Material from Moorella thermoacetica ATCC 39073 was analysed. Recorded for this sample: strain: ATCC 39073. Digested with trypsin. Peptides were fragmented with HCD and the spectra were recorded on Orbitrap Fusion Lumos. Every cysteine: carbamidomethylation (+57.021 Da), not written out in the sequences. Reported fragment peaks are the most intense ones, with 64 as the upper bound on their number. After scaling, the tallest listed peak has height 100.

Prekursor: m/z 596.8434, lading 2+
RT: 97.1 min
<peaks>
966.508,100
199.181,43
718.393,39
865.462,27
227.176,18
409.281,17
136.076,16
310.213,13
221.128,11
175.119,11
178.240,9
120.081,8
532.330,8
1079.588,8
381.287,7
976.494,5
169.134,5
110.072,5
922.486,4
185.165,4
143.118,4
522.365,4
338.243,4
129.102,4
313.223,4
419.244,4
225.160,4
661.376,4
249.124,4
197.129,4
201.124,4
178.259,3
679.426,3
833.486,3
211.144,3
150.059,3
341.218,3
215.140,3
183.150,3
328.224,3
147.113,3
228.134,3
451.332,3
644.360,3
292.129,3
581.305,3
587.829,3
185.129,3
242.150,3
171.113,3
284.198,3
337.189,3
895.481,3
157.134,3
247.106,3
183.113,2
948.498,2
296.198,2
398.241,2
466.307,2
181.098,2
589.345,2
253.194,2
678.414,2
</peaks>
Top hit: IITFGEIMLR
Probability: 99%
Other contenders: n/a
Elemental formula: C55H93N13O14S
Theoretical neutral mass: 1191.6686 Da
Precursor mass error: +3.1 ppm
Intensity explained: 63%
Backbone bonds with an ion: 8 of 9
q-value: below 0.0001
Measured neutral mass: 1191.672 Da
Order not shown by the fragments: M8-L9
Marked peaks:
ion	m/z
y1	175.119
y3	419.244
y4	532.330
y5	661.376
y6	718.393
y7	865.462
y8	966.508
y9	1079.588
b2	227.176
b3	328.224
y8-H2O	948.498
b3-H2O	310.213
a2	199.181
int IT-H2O	197.129
int IT	215.140
int TF-CO	221.128
int TF	249.124
Imm-F	120.081